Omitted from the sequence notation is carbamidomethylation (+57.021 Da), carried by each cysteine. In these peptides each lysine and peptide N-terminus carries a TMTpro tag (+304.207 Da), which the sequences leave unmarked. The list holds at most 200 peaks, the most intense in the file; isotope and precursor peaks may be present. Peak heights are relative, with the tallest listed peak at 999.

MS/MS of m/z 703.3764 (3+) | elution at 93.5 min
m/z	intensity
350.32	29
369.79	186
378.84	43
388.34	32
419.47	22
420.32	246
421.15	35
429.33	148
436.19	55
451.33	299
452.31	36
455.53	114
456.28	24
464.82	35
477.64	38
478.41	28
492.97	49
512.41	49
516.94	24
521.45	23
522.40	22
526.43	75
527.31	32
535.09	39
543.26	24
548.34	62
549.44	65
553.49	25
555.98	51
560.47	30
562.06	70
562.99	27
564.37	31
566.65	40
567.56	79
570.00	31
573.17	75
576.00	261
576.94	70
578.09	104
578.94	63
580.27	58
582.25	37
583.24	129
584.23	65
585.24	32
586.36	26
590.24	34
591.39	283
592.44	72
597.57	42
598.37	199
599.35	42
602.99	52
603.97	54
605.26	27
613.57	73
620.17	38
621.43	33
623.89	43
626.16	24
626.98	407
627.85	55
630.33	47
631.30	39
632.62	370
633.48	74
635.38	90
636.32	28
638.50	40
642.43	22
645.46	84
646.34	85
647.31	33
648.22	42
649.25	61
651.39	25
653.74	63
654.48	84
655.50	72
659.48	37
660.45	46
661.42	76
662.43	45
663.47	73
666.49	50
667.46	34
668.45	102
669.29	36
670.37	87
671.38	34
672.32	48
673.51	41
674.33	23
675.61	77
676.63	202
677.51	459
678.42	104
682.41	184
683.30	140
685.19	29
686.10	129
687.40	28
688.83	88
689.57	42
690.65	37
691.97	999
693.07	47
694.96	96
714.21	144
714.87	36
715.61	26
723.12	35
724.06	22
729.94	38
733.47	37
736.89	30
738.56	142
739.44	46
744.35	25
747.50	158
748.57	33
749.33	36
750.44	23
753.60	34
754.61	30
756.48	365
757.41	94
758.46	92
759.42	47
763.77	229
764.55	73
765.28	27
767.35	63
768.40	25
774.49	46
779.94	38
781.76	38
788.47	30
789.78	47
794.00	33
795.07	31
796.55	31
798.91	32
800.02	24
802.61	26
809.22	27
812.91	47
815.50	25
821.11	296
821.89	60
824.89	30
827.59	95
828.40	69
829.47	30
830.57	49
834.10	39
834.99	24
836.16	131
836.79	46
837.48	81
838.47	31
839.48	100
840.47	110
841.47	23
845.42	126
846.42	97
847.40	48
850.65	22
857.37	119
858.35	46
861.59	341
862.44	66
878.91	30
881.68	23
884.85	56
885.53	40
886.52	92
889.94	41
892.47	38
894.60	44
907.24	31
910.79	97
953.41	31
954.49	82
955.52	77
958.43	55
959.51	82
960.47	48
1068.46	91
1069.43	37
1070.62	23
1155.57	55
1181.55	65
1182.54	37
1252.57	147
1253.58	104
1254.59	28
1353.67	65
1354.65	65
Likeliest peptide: SATIYNPVIYVFM[+15.9949]NR
P(correct): 0.90
Theoretical neutral mass: 2107.1097 Da
Residues whose order the peaks leave open: S1-T3, P7-V8, F12-M13, N14-R15
Labelled peaks: 677.51: b4, 632.62: b9(2+), 576.00: b8(2+), 763.77: b11(2+), 682.41: y5, 714.21: b10(2+), 583.24: y4, 845.42: y6, 840.47: b5, 678.42: b4 M+1, 578.09: y9(2+), 910.79: b13(2+), 954.49: b6, 584.23: y4 M+1, 564.37: b3, 841.47: b5 M+1

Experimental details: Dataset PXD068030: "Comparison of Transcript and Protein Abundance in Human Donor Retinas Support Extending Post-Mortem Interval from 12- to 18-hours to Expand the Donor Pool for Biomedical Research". The sample originates from Homo sapiens. The protein sample was treated with trypsin for digestion. Recorded with CID fragmentation (instrument: Orbitrap Eclipse). Low-resolution MS/MS; allow 0.5 m/z on fragment masses.